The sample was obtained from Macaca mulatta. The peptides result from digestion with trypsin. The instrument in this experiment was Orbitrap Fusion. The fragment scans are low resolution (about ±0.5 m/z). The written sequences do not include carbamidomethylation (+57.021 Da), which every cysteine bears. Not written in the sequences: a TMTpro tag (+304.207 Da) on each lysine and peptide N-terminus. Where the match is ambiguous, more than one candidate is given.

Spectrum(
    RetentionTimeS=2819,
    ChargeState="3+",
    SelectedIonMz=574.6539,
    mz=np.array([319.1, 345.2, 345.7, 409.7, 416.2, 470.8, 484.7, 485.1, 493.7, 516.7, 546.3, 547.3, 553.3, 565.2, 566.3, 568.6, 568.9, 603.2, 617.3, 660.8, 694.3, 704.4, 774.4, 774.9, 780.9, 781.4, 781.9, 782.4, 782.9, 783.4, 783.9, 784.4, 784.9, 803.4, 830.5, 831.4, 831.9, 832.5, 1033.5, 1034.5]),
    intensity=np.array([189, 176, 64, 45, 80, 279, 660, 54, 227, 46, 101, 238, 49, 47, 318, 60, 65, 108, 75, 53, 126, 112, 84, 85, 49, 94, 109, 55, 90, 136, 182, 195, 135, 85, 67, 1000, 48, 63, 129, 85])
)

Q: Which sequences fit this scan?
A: RLDESLSAGSVQR
ID confidence: high

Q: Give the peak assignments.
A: b3++ = 345.2; y5 = 546.3; b7++ = 553.3; precursor-H2O+++ = 568.9; b10++ = 660.8; y7 = 704.4; b12++ = 774.4; y10 = 1033.5; y10 iso1 = 1034.5

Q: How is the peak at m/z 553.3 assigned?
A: The peak at m/z 553.3 is the ion b7++, which here means the first 7 residues (RLDESLS), charge 2+.

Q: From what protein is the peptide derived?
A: Anosmin-1 (ANOS1, F7E9U7), residues 34 to 46.

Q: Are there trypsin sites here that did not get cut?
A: Cleavage did not occur after R1; the total is 1.

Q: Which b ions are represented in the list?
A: b3, b7, b10 and b12.